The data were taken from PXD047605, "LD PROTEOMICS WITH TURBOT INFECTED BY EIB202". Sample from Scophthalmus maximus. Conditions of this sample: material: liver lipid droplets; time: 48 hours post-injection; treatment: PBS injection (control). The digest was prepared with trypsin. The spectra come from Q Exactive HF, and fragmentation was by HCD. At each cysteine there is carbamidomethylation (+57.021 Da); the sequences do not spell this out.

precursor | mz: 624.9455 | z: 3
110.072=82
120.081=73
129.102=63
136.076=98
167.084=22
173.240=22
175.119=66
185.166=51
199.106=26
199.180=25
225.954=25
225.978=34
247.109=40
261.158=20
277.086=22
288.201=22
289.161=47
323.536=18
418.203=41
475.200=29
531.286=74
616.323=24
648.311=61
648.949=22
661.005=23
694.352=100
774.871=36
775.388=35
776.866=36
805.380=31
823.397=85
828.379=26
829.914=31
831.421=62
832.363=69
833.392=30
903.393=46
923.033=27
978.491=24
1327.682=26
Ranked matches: {"M[Oxidation]PVMLDEAM[Oxidation]EYLENR": "60%", "MPVM[Oxidation]LDEAM[Oxidation]EYLENR": "35%"}
The peaks do not settle the modification site.
Fragment matches (top candidate):
y5+	694.352
imm. Y	136.076
y6+	823.397
y4+	531.286
b7+	832.363
y1+	175.119
y2+	289.161
b8+	903.393
y3+	418.203
y6-H2O+	805.380
b4+	475.200
int(M[Oxidation]E)	277.086